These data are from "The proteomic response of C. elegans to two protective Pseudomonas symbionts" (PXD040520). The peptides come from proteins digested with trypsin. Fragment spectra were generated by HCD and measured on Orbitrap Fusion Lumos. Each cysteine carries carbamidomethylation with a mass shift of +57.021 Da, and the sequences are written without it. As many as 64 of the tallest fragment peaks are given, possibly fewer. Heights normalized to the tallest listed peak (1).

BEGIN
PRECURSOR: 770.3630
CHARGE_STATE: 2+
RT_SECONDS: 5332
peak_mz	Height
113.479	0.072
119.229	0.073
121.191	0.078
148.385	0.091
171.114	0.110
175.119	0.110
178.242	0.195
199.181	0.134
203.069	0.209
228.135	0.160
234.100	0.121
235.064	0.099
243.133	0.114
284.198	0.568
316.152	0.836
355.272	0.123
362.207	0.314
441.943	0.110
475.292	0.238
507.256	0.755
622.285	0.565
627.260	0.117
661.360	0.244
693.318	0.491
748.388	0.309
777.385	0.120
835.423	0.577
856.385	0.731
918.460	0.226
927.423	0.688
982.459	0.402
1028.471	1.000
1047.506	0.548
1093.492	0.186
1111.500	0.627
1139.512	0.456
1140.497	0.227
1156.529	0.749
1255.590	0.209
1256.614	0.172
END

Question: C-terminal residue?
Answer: The residue is lysine (K).

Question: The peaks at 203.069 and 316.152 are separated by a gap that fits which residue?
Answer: The gap equals 113.083 and corresponds to leucine or isoleucine (L/I), which has a residue mass of 113.084.

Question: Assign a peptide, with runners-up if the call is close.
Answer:
  SDLLEM[Oxidation]SSGELSQK - 99%

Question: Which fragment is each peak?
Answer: 203.069 (b2) | 316.152 (b3) | 362.207 (y3) | 475.292 (y4) | 661.360 (y6) | 748.388 (y7) | 835.423 (y8) | 918.460 (y9-CH4SO) | 982.459 (y9) | 1047.506 (y10-CH4SO) | 1093.492 (y10-H2O) | 1111.500 (y10)

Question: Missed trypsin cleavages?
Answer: Zero.

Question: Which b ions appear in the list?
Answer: b2 and b3.

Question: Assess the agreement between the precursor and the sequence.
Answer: With a calculated m/z of 770.3640, the error comes to -1.3 ppm.

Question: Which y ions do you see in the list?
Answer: y3, y4, y6, y7, y8, y9 and y10.